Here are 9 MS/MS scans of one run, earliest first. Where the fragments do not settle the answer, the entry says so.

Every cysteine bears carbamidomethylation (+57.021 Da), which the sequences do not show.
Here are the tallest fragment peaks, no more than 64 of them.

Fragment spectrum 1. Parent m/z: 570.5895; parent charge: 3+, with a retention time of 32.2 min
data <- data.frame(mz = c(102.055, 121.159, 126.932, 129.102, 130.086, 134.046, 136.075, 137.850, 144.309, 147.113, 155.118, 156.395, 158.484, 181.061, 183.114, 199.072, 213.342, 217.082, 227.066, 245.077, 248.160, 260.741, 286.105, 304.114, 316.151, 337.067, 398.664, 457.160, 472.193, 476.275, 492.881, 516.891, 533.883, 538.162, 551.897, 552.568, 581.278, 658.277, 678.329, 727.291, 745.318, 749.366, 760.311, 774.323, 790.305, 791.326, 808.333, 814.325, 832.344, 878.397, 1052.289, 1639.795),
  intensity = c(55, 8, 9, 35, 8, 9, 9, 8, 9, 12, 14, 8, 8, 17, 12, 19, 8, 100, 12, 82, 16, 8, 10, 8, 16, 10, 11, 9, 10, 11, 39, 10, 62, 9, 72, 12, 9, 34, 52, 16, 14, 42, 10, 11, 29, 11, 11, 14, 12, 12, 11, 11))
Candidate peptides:
1. Q[Deamidated]REENSSEASDVETK	0.70
2. QREEN[Deamidated]SSEASDVETK	0.30
The site of the modification is ambiguous.
Precursor neutral mass: 1708.747 Da
Identified fragments, taking the likeliest candidate: 102.06 -> a1, 129.10 -> y1-H2O, 130.09 -> y1-NH3, 147.11 -> y1, 248.16 -> y2, 286.11 -> int(SSE-H2O), 304.11 -> int(SSE), 472.19 -> b8-H2O(2+), 476.28 -> y4, 658.28 -> b5, 678.33 -> y6, 727.29 -> b6-H2O, 745.32 -> b6, 749.37 -> y7, 814.33 -> b7-H2O, 832.34 -> b7, 878.40 -> y8

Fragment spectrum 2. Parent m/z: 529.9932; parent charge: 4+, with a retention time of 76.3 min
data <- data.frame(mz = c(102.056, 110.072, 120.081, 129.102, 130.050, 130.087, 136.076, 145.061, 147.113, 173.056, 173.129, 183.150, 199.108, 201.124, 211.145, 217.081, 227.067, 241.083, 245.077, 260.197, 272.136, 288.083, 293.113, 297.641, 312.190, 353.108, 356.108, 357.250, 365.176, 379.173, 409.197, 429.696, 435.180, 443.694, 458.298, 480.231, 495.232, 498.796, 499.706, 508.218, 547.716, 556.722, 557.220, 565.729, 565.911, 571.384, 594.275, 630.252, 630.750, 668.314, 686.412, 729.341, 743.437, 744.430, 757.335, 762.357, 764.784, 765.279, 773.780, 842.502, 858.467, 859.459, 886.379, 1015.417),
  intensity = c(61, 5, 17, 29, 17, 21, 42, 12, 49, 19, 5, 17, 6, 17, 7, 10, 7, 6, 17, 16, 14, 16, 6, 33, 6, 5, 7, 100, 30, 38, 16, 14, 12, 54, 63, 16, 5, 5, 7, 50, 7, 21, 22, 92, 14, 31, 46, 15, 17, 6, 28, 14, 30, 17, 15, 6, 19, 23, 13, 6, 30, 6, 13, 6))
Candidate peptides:
1. RDHANYEEDEN[Deamidated]GDITPIK	0.99
Mods: deamidation on N11 | Elemental formula: C88H133N25O36 | Theoretical neutral mass: 2115.9345 Da | Intensity explained: 86% | Precursor neutral mass: 2115.944 Da | Order not shown by the fragments: R1-D2
Identified fragments: 102.06 -> imm(E), 110.07 -> imm(H), 129.10 -> y1-H2O, 130.09 -> y1-NH3, 136.08 -> imm(Y), 145.06 -> int(N[Deamidated]G-CO), 147.11 -> y1, 173.06 -> int(N[Deamidated]G), 183.15 -> int(PI-CO), 199.11 -> int(TP), 211.15 -> int(PI), 217.08 -> int(ED-CO), 227.07 -> int(ED-H2O), 245.08 -> int(ED), 260.20 -> y2, 272.14 -> b2, 288.08 -> int(N[Deamidated]GD), 293.11 -> int(YE), 297.64 -> b5(2+), 312.19 -> int(ITP), 357.25 -> y3, 379.17 -> b6(2+), 409.20 -> b3, 435.18 -> b7-NH3(2+), 443.69 -> b7(2+), 458.30 -> y4, 480.23 -> b4, 499.71 -> b8-NH3(2+), 508.22 -> b8(2+), 556.72 -> b9-H2O(2+), 557.22 -> b9-NH3(2+), 565.73 -> b9(2+), 571.38 -> y5, 594.28 -> b5, 630.25 -> b10(2+), 630.75 -> b10(2+)+i, 686.41 -> y6, 729.34 -> a6, 743.44 -> y7, 757.34 -> b6, 764.78 -> b13-H2O(2+), 765.28 -> b13-NH3(2+), 773.78 -> b13(2+), 858.47 -> y8, 886.38 -> b7, 1015.42 -> b8

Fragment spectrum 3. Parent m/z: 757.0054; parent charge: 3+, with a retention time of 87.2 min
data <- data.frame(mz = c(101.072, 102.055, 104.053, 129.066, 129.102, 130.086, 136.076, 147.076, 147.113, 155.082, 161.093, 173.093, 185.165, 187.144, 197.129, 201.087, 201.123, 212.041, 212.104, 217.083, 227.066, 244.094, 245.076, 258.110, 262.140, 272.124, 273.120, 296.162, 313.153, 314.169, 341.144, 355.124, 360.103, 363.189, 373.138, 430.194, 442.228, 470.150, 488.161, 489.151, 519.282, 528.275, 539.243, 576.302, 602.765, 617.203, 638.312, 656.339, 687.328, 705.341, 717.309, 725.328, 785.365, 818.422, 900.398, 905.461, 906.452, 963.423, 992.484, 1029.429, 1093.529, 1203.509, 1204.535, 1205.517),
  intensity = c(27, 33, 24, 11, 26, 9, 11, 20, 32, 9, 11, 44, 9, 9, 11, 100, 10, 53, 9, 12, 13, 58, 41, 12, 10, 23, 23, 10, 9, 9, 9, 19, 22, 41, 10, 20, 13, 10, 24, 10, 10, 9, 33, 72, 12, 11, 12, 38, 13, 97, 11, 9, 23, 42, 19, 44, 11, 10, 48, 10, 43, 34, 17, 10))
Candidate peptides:
1. AEASATDAGDESATSSIEGGVTDK	0.99
Mods: none | Elemental formula: C89H145N25O44 | Theoretical neutral mass: 2267.9877 Da | Intensity explained: 61% | Precursor neutral mass: 2267.994 Da | Order not shown by the fragments: A1-E2, S4-A5, T6-A8, G9-A13, G20-V21
Identified fragments: 101.07 -> int(AG-CO), 102.06 -> imm(E), 129.07 -> int(AG), 129.10 -> y1-H2O, 130.09 -> y1-NH3, 147.11 -> y1, 173.09 -> a2, 201.09 -> b2, 201.12 -> int(SI), 217.08 -> int(TD), 227.07 -> int(DE-H2O), 244.09 -> int(DAG), 245.08 -> int(DE), 262.14 -> y2, 272.12 -> b3, 341.14 -> b4-H2O, 363.19 -> y3, 373.14 -> int(AGDE), 430.19 -> b5, 519.28 -> y5, 576.30 -> y6, 687.33 -> y7-H2O, 705.34 -> y7, 717.31 -> b8, 818.42 -> y8, 905.46 -> y9, 992.48 -> y10, 1093.53 -> y11

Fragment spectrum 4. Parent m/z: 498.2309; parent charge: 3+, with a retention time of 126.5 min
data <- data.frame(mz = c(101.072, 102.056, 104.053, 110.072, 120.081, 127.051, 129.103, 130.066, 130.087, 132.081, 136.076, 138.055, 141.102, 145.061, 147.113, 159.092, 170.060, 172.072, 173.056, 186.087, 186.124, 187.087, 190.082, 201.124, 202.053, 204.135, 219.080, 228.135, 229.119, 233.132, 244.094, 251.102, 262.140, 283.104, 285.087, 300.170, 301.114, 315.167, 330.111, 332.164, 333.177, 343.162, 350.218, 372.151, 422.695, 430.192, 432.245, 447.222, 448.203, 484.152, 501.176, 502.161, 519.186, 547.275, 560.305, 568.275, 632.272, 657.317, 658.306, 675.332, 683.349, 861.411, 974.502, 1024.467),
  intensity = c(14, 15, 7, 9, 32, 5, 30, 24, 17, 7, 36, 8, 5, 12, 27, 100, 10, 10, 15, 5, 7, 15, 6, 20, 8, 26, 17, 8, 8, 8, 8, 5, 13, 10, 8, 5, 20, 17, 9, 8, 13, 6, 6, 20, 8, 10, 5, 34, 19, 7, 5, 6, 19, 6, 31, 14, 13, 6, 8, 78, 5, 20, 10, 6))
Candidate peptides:
1. DGQAM[Oxidation]LWDLNEGK	0.99
Mods: oxidation on M5 | Elemental formula: C63H97N17O23S | Theoretical neutral mass: 1491.6664 Da | Intensity explained: 72% | Precursor neutral mass: 1491.671 Da | Order not shown by the fragments: D1-G2
Identified fragments: 101.07 -> imm(Q), 102.06 -> imm(E), 104.05 -> imm(M), 129.10 -> y1-H2O, 130.09 -> y1-NH3, 145.06 -> a2, 147.11 -> y1, 159.09 -> imm(W), 173.06 -> b2, 186.09 -> int(GQ), 186.12 -> y2-H2O, 201.12 -> int(DL-CO), 204.14 -> y2, 219.08 -> int(AM[Oxidation]), 228.14 -> int(LN), 229.12 -> int(DL), 244.09 -> int(NE), 283.10 -> b3-H2O, 300.17 -> int(LW), 301.11 -> b3, 315.17 -> y3-H2O, 332.16 -> int(AM[Oxidation]L), 333.18 -> y3, 343.16 -> int(DLN), 372.15 -> b4, 422.70 -> y7-NH3(2+), 430.19 -> y4-NH3, 447.22 -> y4, 501.18 -> b5-H2O, 502.16 -> b5-NH3, 519.19 -> b5, 560.31 -> y5, 568.28 -> b6-CH4SO, 632.27 -> b6, 657.32 -> y6-H2O, 658.31 -> y6-NH3, 675.33 -> y6, 861.41 -> y7, 974.50 -> y8

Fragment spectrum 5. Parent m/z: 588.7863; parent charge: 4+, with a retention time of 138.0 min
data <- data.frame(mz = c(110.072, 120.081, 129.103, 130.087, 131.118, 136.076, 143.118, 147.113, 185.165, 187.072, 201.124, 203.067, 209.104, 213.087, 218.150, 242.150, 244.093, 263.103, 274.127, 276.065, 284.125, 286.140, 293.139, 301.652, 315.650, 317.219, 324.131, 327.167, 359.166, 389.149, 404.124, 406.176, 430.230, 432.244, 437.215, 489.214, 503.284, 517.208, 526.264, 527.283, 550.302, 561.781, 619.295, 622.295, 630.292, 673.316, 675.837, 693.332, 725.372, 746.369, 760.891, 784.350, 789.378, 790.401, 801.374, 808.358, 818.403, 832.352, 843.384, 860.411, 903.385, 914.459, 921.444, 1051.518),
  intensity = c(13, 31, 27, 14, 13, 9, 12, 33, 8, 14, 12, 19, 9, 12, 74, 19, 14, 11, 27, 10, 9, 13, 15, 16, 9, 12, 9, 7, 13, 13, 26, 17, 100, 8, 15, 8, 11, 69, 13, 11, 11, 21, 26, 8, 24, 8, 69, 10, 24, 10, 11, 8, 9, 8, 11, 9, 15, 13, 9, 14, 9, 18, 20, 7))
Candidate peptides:
1. ICDQISDAVLDAHLQQDPDAK	0.99
Mods: only the fixed ones | Elemental formula: C98H158N28O37S | Theoretical neutral mass: 2351.1063 Da | Intensity explained: 71% | Precursor neutral mass: 2351.116 Da | Order not shown by the fragments: I1-D3, Q16-D17, P18-D19
Identified fragments: 110.07 -> imm(H), 129.10 -> y1-H2O, 130.09 -> y1-NH3, 147.11 -> y1, 187.07 -> int(DA), 201.12 -> y2-NH3, 203.07 -> int(SD), 209.10 -> int(AH), 213.09 -> int(DP), 218.15 -> y2, 242.15 -> int(QI), 244.09 -> int(DQ), 276.07 -> int(CD), 284.13 -> int(PDA), 286.14 -> int(DAV), 324.13 -> int(DAH), 389.15 -> b3, 404.12 -> int(CDQ), 430.23 -> y4, 437.22 -> int(LDAH), 489.21 -> a4, 517.21 -> b4, 526.26 -> y9(2+), 561.78 -> y10(2+), 619.30 -> y11(2+), 630.29 -> b5, 673.32 -> y6, 675.84 -> y12(2+), 725.37 -> y13(2+), 760.89 -> y14(2+), 784.35 -> y7-NH3, 801.37 -> y7, 818.40 -> y15(2+), 832.35 -> b7, 903.39 -> b8, 914.46 -> y8, 1051.52 -> y9

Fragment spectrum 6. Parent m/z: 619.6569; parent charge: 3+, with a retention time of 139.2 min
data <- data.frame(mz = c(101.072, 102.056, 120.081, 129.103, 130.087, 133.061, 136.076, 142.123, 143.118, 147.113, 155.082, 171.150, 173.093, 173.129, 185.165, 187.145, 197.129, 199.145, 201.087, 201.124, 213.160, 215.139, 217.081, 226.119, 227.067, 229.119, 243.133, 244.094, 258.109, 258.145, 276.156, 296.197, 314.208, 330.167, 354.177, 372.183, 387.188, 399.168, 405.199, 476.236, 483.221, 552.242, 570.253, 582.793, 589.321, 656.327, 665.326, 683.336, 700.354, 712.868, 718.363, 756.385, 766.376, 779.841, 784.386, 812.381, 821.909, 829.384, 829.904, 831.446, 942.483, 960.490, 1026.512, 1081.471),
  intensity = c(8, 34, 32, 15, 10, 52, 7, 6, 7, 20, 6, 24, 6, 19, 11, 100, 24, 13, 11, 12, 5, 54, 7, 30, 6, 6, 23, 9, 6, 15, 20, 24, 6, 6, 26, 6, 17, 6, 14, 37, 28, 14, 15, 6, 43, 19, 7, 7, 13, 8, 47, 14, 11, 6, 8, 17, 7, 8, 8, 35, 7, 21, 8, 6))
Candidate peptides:
1. TLPQQESLEIELAEEK	0.99
Mods: none | Elemental formula: C80H133N19O31 | Theoretical neutral mass: 1855.9415 Da | Intensity explained: 70% | Precursor neutral mass: 1855.949 Da | Order not shown by the fragments: T1-L2, P3-S7
Identified fragments: 101.07 -> imm(Q), 102.06 -> imm(E), 129.10 -> y1-H2O, 130.09 -> y1-NH3, 147.11 -> y1, 173.09 -> int(AE-CO), 173.13 -> int(SL-CO), 187.15 -> a2, 197.13 -> b2-H2O, 201.09 -> int(AE), 201.12 -> int(SL), 215.14 -> b2, 217.08 -> int(ES), 226.12 -> int(PQ), 243.13 -> int(LE), 258.11 -> int(QE), 258.15 -> y2-H2O, 276.16 -> y2, 330.17 -> int(ESL), 354.18 -> int(PQQ), 387.19 -> y3-H2O, 405.20 -> y3, 476.24 -> y4, 483.22 -> int(PQQE), 570.25 -> int(PQQES), 589.32 -> y5, 683.34 -> int(PQQESL), 700.35 -> y6-H2O, 718.36 -> y6, 756.39 -> a7, 766.38 -> b7-H2O, 784.39 -> b7, 821.91 -> y14(2+), 831.45 -> y7, 942.48 -> y8-H2O, 960.49 -> y8, 1026.51 -> b9

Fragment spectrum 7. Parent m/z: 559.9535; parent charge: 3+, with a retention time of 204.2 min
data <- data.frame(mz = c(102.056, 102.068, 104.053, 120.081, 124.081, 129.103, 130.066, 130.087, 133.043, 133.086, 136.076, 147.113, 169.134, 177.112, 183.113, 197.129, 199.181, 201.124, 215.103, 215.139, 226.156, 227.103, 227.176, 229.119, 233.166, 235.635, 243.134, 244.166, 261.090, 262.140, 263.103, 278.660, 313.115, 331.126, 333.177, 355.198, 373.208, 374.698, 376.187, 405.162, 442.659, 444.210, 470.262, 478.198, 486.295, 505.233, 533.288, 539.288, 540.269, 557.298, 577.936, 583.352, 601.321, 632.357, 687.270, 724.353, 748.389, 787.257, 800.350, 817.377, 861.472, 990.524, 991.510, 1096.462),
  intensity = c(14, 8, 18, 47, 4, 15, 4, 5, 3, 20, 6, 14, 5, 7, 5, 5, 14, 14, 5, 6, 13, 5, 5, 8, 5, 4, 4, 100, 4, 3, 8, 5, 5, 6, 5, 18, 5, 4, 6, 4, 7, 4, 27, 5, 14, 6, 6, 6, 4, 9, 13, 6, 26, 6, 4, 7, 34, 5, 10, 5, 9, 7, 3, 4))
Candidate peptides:
1. LLDNTMEIFDIEPK	0.99
Mods: none | Elemental formula: C75H120N16O25S | Theoretical neutral mass: 1676.8331 Da | Intensity explained: 71% | Precursor neutral mass: 1676.839 Da | Order not shown by the fragments: D3-T5
Identified fragments: 102.06 -> imm(E), 104.05 -> imm(M), 120.08 -> imm(F), 129.10 -> y1-H2O, 130.09 -> y1-NH3, 147.11 -> y1, 199.18 -> a2, 201.12 -> int(LD-CO), 215.14 -> int(EI-CO), 226.16 -> y2-H2O, 227.10 -> int(EP), 227.18 -> b2, 229.12 -> int(LD), 243.13 -> int(EI), 244.17 -> y2, 261.09 -> int(ME), 263.10 -> int(FD), 313.12 -> int(DNT-H2O), 331.13 -> int(DNT), 355.20 -> y3-H2O, 373.21 -> y3, 374.70 -> y6(2+), 376.19 -> int(IFD), 444.21 -> int(LDNT), 486.30 -> y4, 505.23 -> int(EIFD), 539.29 -> b5-H2O, 540.27 -> b5-NH3, 557.30 -> b5, 601.32 -> y5, 748.39 -> y6, 800.35 -> b7-NH3, 817.38 -> b7, 861.47 -> y7, 990.52 -> y8

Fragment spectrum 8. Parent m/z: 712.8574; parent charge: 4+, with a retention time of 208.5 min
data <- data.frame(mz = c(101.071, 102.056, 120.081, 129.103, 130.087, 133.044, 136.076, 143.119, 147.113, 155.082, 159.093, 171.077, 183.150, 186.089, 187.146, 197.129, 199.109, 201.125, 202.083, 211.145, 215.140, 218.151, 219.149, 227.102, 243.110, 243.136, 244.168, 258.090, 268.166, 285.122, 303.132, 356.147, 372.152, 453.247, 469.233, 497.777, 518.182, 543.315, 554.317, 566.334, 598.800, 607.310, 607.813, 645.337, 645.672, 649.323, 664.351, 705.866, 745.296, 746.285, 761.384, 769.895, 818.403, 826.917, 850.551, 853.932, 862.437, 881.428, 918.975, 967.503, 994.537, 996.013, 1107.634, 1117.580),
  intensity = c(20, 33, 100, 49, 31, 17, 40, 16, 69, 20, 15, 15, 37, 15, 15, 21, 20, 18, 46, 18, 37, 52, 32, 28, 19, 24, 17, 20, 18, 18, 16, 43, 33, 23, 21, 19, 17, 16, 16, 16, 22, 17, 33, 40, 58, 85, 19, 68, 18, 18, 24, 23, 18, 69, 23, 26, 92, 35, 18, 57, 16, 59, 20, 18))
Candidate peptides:
1. SNTSPEELGPLANQLTSDYGRLASEAK	0.99
Mods: none | Elemental formula: C120H194N34O46 | Theoretical neutral mass: 2847.3886 Da | Intensity explained: 76% | Precursor neutral mass: 2847.400 Da | Order not shown by the fragments: S1-N2, S4-E7, S17-D18, Y19-E25
Identified fragments: 101.07 -> imm(Q), 102.06 -> imm(E), 129.10 -> y1-H2O, 130.09 -> y1-NH3, 136.08 -> imm(Y), 147.11 -> y1, 155.08 -> int(GP), 183.15 -> int(PL-CO), 186.09 -> int(AN), 187.15 -> int(LT-CO), 197.13 -> int(LT-H2O), 199.11 -> int(PE-CO), 201.13 -> y2-NH3, 202.08 -> b2, 211.15 -> int(PL), 215.14 -> int(LT), 218.15 -> y2, 227.10 -> int(PE), 243.11 -> int(NQ), 243.14 -> int(EL), 268.17 -> int(LGP), 285.12 -> b3-H2O, 303.13 -> b3, 356.15 -> int(PEE), 372.15 -> b4-H2O, 469.23 -> int(PEEL), 497.78 -> y9(2+), 598.80 -> y11(2+), 645.34 -> y18(3+), 645.67 -> y18(3+)+i, 649.32 -> y12(2+), 664.35 -> y19(3+), 705.87 -> y13(2+), 745.30 -> b7, 761.38 -> y14-NH3(2+), 769.90 -> y14(2+), 818.40 -> y15-NH3(2+), 826.92 -> y15(2+), 853.93 -> y16-NH3(2+), 862.44 -> y16(2+), 918.98 -> y17(2+), 967.50 -> y18(2+), 994.54 -> y9, 996.01 -> y19(2+)

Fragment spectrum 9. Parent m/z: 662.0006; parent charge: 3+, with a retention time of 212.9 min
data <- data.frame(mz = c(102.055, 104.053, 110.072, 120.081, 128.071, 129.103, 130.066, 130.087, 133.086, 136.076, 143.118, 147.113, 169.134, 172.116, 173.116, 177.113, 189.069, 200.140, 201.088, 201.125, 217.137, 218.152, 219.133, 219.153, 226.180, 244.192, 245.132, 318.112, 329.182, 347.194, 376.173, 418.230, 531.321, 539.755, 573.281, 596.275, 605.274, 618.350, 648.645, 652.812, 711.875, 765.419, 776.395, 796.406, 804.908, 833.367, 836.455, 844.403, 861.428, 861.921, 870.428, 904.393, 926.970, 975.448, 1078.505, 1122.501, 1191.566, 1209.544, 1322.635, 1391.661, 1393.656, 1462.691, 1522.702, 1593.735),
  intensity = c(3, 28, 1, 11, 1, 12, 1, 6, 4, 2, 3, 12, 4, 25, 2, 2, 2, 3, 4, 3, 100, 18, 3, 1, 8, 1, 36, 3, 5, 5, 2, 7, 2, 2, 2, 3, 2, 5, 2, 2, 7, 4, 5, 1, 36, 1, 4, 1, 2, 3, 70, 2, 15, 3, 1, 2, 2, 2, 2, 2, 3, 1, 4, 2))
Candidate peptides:
1. MLMGEVMREAAFSLAEAK	0.90
Mods: none | Elemental formula: C85H142N22O26S3 | Theoretical neutral mass: 1982.9628 Da | Intensity explained: 80% | Precursor neutral mass: 1982.980 Da | Order not shown by the fragments: V6-A10, S13-L14
Identified fragments: 102.06 -> imm(E), 104.05 -> imm(M), 120.08 -> imm(F), 129.10 -> y1-H2O, 130.09 -> y1-NH3, 147.11 -> y1, 189.07 -> int(MG), 200.14 -> y2-H2O, 201.09 -> int(EA), 201.13 -> y2-NH3, 217.14 -> a2, 218.15 -> y2, 245.13 -> b2, 318.11 -> int(MGE), 329.18 -> y3-H2O, 347.19 -> y3, 376.17 -> b3, 418.23 -> y4, 618.35 -> y6, 711.88 -> y13(2+), 765.42 -> y7, 776.40 -> y14(2+), 804.91 -> y15(2+), 836.46 -> y8, 861.43 -> y16-H2O(2+), 861.92 -> y16-NH3(2+), 870.43 -> y16(2+), 926.97 -> y17(2+)

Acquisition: The sample is from Homo sapiens. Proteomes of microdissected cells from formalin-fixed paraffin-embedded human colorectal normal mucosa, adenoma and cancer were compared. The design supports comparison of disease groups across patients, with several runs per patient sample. Experimental condition: material: colorectal tissue, microdissected cells (FFPE); clinical group: adenoma. The proteins underwent trypsin digestion. Fragmentation mode: HCD.